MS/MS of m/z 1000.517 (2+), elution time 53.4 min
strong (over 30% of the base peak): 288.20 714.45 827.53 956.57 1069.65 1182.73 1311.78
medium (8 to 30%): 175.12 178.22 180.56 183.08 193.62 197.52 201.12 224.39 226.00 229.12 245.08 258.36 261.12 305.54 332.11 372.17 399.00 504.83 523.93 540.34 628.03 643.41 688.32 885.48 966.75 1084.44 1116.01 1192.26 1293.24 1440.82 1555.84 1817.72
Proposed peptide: LDESDEELLELAIIELR [firm]
PTMs: none
Matched intensity: 64%
Bonds covered: 12 of 16
From protein: UvrABC system protein C (uvrC, A5FM03)
Measured neutral mass: 1999.019 Da
Order taken from the database: L1-D2, E3-S4, I13-E15
What each peak is:
* 956.57 = y8
* 1069.65 = y9
* 1182.73 = y10
* 827.53 = y7
* 1311.78 = y11
* 288.20 = y2
* 714.45 = y6
* 245.08 = int DE
* 1440.82 = y12
* 175.12 = y1
* 643.41 = y5
* 229.12 = b2
* 332.11 = int DES
* 201.12 = a2
* 1555.84 = y13
* 372.17 = int EEL

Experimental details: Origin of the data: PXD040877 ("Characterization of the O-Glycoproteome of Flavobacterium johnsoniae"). The sample originates from Flavobacterium johnsoniae UW101. Sample conditions: strain: UW101; material: soluble fraction; extract: SDS-PAGE gel bands, trypsin digest. The protease here was trypsin. These spectra were measured on Orbitrap Fusion Lumos.